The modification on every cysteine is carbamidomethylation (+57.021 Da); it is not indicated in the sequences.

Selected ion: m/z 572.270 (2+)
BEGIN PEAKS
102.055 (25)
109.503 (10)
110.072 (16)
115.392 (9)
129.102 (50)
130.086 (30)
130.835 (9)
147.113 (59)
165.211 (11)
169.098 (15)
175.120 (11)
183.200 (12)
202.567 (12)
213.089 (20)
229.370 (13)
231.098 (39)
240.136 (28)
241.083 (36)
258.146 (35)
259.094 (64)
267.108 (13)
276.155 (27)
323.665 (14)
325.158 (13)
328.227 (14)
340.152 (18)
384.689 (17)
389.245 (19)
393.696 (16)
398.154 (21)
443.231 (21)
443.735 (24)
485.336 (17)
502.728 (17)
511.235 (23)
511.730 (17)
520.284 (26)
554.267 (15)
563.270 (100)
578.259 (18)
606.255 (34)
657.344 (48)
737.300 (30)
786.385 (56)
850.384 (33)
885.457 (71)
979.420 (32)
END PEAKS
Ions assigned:
p-H2O++	563.270
y7	885.457
b2	259.094
y1	147.113
y6	786.385
y1-H2O	129.102
y5	657.344
a2	231.098
b2-H2O	241.083
y2-H2O	258.146
b5-H2O	606.255
b7-H2O	850.384
b8-H2O	979.420
b6-H2O	737.300
y1-NH3	130.086
y2	276.155
y4	520.284
a1	102.055
y7++ M+1	443.735
internal-EHMI	511.235
y7++	443.231
internal-EHM	398.154
y3	389.245
b3-H2O	340.152
y6-H2O++	384.689
y6++	393.696
imm H	110.072
internal-EH	267.108
Likeliest peptide: EEVEHMIQ(deam)K
Estimated probability: 0.99
Also possible: none found
Chemical formula: C48H78N12O18S | Theoretical neutral mass: 1142.5278 Da | Explained intensity: 78% | Backbone bonds with an ion: 7 of 8 | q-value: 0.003 | Neutral mass: 1142.525 Da | Order not fixed by the main ion series: none

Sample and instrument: The sample analysed here came from Homo sapiens. The study looks for proteins that preferentially bind internal N7-methylguanosine (m7G) in mRNA. Biotinylated in vitro transcribed RNA probes carrying unmodified G or m7G were incubated with HepG2 cell lysate, and the streptavidin pull-downs were analysed by gel-fractionated protein mass spectrometry, one sample per probe split into 10 gel bands. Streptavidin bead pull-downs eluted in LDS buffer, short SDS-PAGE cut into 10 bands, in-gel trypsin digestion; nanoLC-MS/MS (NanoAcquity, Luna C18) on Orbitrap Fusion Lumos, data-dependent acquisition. Sample details: strain: HepG2; material: cell lysate; extract: biotinylated RNA probe streptavidin pull-down; fraction: gel band 06. Protease: trypsin. Analysis was carried out on Orbitrap Fusion Lumos.